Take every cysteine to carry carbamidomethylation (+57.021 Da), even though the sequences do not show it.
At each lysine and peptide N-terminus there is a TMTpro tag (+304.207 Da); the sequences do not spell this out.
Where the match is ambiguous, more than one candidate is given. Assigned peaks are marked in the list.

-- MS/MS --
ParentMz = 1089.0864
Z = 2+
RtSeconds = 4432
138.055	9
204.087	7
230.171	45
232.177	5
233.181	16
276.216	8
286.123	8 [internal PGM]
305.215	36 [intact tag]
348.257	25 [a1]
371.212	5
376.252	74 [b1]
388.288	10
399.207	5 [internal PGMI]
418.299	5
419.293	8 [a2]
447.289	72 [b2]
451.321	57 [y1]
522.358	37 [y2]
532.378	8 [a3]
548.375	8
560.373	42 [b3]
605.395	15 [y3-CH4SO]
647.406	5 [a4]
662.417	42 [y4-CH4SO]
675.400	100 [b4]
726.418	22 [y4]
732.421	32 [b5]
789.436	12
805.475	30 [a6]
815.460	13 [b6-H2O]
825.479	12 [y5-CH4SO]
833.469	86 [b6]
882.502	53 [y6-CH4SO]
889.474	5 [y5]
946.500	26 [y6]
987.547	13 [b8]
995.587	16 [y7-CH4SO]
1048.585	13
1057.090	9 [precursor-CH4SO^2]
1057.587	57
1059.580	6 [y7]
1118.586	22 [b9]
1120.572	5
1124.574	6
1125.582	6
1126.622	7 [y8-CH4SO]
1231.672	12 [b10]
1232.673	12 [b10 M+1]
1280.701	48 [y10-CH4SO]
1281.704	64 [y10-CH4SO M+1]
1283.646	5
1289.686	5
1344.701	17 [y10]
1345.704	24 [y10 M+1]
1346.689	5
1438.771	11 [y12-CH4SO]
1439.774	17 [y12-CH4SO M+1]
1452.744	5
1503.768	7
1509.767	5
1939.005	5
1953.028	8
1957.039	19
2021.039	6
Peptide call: AALDGTPGMIGYGM[+15.9949]AK - 99%
Molecular formula: C83[13C]14H159N19[15N]4O28S2; Precursor error: +3.0 ppm; Matched intensity: 79%; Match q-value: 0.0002; Protein match: Dihydropteridine reductase (QDPR, P09417); Residues whose order the peaks leave open: P7-G8, G13-M14

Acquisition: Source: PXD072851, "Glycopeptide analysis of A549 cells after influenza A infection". Experimental condition: organism: Homo sapiens; influenza A virus; strain: A549; material: cells; fraction: F14. Protein digestion was performed with trypsin. Peptide fragmentation: HCD.